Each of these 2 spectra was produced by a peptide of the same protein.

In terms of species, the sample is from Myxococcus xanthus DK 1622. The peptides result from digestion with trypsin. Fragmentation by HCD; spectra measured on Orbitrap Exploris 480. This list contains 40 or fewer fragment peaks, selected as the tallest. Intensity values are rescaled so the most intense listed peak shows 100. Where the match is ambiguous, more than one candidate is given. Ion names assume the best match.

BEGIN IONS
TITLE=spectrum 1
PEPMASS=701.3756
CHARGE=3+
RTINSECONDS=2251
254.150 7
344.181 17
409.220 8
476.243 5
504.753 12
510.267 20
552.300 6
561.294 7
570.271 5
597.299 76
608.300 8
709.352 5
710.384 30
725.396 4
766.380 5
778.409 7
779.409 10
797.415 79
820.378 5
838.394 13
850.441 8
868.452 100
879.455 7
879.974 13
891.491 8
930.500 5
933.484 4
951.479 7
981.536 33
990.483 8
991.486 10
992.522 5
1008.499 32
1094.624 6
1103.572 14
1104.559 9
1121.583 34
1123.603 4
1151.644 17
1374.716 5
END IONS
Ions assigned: y3 +YAR = 409.22, y4 +T = 510.27, y5 +S = 597.30, y6 +L = 710.38, y7 +S = 797.42, y8 +A = 868.45, y9 +I = 981.54, y10 +L = 1094.62, y11 +G = 1151.64, y17²⁺ = 879.97, y18²⁺ +T = 930.50, b3 +IET = 344.18, b8 = 838.39, b9 +I = 951.48, b10 +G = 1008.50, b11 +L = 1121.58, y7-H2O = 779.41, y8-H2O = 850.44, b8-H2O = 820.38, b10-H2O = 990.48, b11-H2O = 1103.57, b11-NH3 = 1104.56, b14-H2O = 1374.72, int. PEGPNI = 608.30, b10-H2O 13C = 991.49
Peptide call: IETPEGPNIGLIASLSTYAR 99%

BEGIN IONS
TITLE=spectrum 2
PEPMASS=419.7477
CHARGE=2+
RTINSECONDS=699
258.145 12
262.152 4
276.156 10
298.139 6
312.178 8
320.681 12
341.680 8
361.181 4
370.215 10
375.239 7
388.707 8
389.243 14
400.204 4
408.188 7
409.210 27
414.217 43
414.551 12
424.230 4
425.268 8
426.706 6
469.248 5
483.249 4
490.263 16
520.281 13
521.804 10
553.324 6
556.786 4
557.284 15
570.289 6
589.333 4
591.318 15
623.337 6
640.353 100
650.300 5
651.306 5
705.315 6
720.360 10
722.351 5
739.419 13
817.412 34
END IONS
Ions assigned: y2 +HR = 312.18, y4 +QL = 553.32, y5 +S = 640.35, y5²⁺ = 320.68, y6 +V = 739.42, y6²⁺ = 370.22
Peptide call: VVSQLHR 99%

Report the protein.
DNA-directed RNA polymerase subunit beta (rpoB, Q1D7U3).

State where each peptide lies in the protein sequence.
VVSQLHR (151-157), IETPEGPNIGLIASLSTYAR (583-602).

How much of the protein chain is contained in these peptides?
The coverage comes to 27 of 1408 residues, or 2%.